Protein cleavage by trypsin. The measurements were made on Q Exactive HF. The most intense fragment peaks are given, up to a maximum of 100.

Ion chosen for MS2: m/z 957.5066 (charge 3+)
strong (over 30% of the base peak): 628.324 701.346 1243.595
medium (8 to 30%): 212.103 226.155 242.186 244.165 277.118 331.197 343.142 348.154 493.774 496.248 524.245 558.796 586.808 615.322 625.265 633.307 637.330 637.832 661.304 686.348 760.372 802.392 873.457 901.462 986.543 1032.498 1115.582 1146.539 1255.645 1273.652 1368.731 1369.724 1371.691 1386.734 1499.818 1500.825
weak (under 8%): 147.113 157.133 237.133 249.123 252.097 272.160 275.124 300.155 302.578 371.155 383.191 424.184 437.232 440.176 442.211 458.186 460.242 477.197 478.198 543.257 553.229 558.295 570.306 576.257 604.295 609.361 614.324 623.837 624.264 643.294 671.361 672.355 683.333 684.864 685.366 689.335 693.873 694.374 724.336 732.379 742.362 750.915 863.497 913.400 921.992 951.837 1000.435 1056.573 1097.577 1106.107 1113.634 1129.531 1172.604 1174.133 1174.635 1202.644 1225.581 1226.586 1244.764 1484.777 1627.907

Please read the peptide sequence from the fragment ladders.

The precursor, m/z 957.5066 with charge state 3+, has neutral mass 2869.498 Da.

y series, reading in from the C-terminus, initial value water plus a proton (19.018):
y1 147.113: +128.095 = K
y2 244.165: +97.052 = P
y3 331.197: +87.032 = S
y4 460.242: +129.045 = E
y6 604.295: +144.053 = a gap consistent with G + S
y7 701.346: +97.051 = P
y8 802.392: +101.046 = T
y9 901.462: +99.070 = V
y10 1032.498: +131.036 = M
y11 1146.539: +114.041 = N
y12 1243.595: +97.056 = P
y13 1371.691: +128.096 = K
y14 1484.777: +113.086 = L/I
Last y ion to MH+: 1385.73 = a gap (residues unknown)

Reading from the N-terminal end, the b series starts at a proton (1.007):
b? 272.160: +271.153 = a gap (residues unknown)
b? 524.245: +252.085 = a gap consistent with D + H
b? 661.304: +137.059 = H
b? 760.372: +99.068 = V
b? 873.457: +113.085 = L/I
b? 986.543: +113.086 = L/I
b? 1115.582: +129.039 = E
b? 1172.604: +57.022 = G
b? 1273.652: +101.048 = T
b? 1386.734: +113.082 = L/I
b? 1499.818: +113.084 = L/I
b? 1627.907: +128.089 = K

These singly charged ions give only part of the sequence: <271.153><252.085>HVLLEGTLLKPNMVTP<144.053>ESPK. Mass does not tell L from I, so L stands for either.

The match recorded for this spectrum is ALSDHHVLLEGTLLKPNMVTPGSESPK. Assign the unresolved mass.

ALS accounts for the 271.153 gap (calc. 271.153).
DH accounts for the 252.085 gap (calc. 252.086).
GS accounts for the 144.053 gap (calc. 144.053).
Calculated mass 2869.501 Da; observed 2869.498 Da.

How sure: almost certain
Assigned peaks: 147.11 (y1), 244.17 (y2), 331.20 (y3), 460.24 (y4), 604.30 (y6), 701.35 (y7), 802.39 (y8), 901.46 (y9), 1032.50 (y10), 1146.54 (y11), 1243.60 (y12), 1371.69 (y13), 686.35 (y13++), 1484.78 (y14), 1174.13 (y22++), 272.16 (b3), 524.25 (b5), 661.30 (b6), 760.37 (b7), 873.46 (b8), 437.23 (b8++), 986.54 (b9), 493.77 (b9++), 1115.58 (b10), 558.30 (b10++), 1172.60 (b11), 586.81 (b11++), 1273.65 (b12), 637.33 (b12++), 1386.73 (b13), 693.87 (b13++), 1499.82 (b14), 1627.91 (b15), 226.16 (y2-H2O), 683.33 (y7-H2O), 1225.58 (y12-H2O), 643.29 (b6-H2O), 742.36 (b7-H2O), 1097.58 (b10-H2O), 1255.65 (b12-H2O), 628.32 (b12-H2O++), 1368.73 (b13-H2O), 684.86 (b13-H2O++), 157.13 (a2), 496.25 (a5), 633.31 (a6), 732.38 (a7), 951.84 (precursor-NH3+++), 212.10 (internal-PN), 237.13 (internal-HV), 242.19 (internal-LK), 275.12 (internal-HH), 300.16 (internal-LEG), 343.14 (internal-PNM), 371.16 (internal-PGSE), 442.21 (internal-PNMV), 458.19 (internal-PGSES), 543.26 (internal-PNMVT), 558.80 (b10++ isotope), 637.83 (b12++ isotope), 1174.64 (y22++ isotope), 1226.59 (y12-H2O isotope), 1369.72 (b13-H2O isotope), 1500.83 (b14 isotope)